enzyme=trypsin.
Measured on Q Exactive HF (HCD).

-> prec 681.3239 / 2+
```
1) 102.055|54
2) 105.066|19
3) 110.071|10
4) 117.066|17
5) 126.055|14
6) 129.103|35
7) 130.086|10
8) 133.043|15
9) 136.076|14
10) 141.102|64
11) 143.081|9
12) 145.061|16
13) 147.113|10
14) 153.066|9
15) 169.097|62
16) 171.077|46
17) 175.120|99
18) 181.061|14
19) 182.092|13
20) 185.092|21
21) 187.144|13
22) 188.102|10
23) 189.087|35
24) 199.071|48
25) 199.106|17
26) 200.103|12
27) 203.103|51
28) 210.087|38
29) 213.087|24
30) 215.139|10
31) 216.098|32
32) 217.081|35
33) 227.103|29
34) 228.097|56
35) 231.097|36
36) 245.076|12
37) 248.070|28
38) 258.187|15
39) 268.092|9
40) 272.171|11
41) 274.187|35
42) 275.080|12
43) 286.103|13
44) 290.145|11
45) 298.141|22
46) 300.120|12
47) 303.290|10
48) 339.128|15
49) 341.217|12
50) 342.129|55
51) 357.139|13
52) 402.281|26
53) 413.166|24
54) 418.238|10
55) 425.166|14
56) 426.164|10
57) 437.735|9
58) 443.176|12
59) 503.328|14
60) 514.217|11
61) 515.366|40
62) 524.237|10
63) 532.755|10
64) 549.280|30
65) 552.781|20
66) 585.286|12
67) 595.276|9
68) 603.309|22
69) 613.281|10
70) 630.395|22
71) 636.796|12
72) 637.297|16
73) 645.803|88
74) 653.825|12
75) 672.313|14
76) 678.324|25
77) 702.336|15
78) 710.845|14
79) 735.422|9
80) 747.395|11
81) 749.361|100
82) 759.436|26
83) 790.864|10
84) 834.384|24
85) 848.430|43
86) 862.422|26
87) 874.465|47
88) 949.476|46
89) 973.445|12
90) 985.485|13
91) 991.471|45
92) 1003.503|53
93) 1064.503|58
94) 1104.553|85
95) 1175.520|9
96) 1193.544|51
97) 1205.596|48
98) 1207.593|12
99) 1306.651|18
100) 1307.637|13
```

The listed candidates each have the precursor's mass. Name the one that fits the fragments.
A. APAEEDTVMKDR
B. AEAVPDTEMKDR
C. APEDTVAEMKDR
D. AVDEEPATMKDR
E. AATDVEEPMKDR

C: APEDTVAEMKDR. b and y ions matched: 7 for A, 7 for B, 17 for C, 5 for D and 7 for E.

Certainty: 0.99
Annotated peaks: 102.055 immonium E | 141.102 a2+ | 169.097 b2+ | 175.120 y1+ | 290.145 y2+ | 298.141 b3+ | 342.129 internal PED | 413.166 b4+ | 418.238 y3+ | 443.176 internal PEDT | 514.217 b5+ | 524.237 y9-NH3++ | 532.755 y9++ | 549.280 y4+ | 585.286 a6+ | 595.276 b6-H2O+ | 613.281 b6+ | 636.796 y11-H2O++ | 637.297 y11-H2O++ isotope | 645.803 y11++ | 672.313 p-H2O++ | 678.324 y5+ | 749.361 y6+ | 848.430 y7+ | 949.476 y8+ | 1064.503 y9+ | 1193.544 y10+
Probable second peptide in the scan: GSTESC[Carbamidomethyl]NTTTEDEDLKVR [z=3] - 145.061 b2+ | 274.187 y2+ | 402.281 y3+ | 515.366 y4+ | 630.395 y5+ | 759.436 y6+ | 874.465 y7+ | 1003.503 y8+ | 1104.553 y9+ | 1205.596 y10+ | 1306.651 y11+